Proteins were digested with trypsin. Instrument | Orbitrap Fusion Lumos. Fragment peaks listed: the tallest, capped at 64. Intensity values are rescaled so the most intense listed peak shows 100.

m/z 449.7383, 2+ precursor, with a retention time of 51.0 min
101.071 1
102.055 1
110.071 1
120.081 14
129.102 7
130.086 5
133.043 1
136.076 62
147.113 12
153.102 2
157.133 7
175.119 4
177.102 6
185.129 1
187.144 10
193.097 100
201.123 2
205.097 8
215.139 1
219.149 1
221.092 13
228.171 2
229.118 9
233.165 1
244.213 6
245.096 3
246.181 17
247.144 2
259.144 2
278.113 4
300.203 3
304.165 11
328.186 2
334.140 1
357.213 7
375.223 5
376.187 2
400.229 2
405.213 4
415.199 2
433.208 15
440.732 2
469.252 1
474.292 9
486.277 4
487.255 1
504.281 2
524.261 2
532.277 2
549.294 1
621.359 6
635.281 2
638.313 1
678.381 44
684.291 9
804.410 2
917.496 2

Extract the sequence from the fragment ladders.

Precursor (2+) at m/z 449.7383: neutral mass 897.462 Da.

y ions in order from the C-terminus, measured from water plus a proton (19.018):
y1 147.113: +128.095 = K
y2 246.181: +99.068 = V
y3 375.223: +129.042 = E
y4 474.292: +99.069 = V
y5 621.359: +147.067 = F
y6 678.381: +57.022 = G
From the last y ion to the intact peptide (MH+): 220.09 = tentatively G + Y, order unknown

With a proton (1.007) as the starting point, the b ladder from the N-terminus reads:
b2 221.092: +220.085 = tentatively G + Y, order unknown
b3 278.113: +57.021 = G

Together the steps give (220.085 Da)GFVEVK, with each open stretch written as its mass.

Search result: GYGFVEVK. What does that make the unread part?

- GY: calculated 220.085, observed 220.085
Its calculated mass is 897.460 Da, and the precursor gives 897.462.

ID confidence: near certain, 99%
Marked peaks:
y1 147.113
y2 246.181
y3 375.223
y4 474.292
y5 621.359
y6 678.381
b2 221.092
b3 278.113
y1-H2O 129.102
y1-NH3 130.086
y2-H2O 228.171
y3-H2O 357.213
b6-H2O 635.281
a2 193.097
p-H2O++ 440.732
GF-CO internal 177.102
VE-CO internal 201.123
GF internal 205.097
FV-CO internal 219.149
VE internal 229.118
FV internal 247.144
GFV internal 304.165
VEV internal 328.186
FVE internal 376.187
GFVE internal 433.208
E immonium 102.055
F immonium 120.081
Y immonium 136.076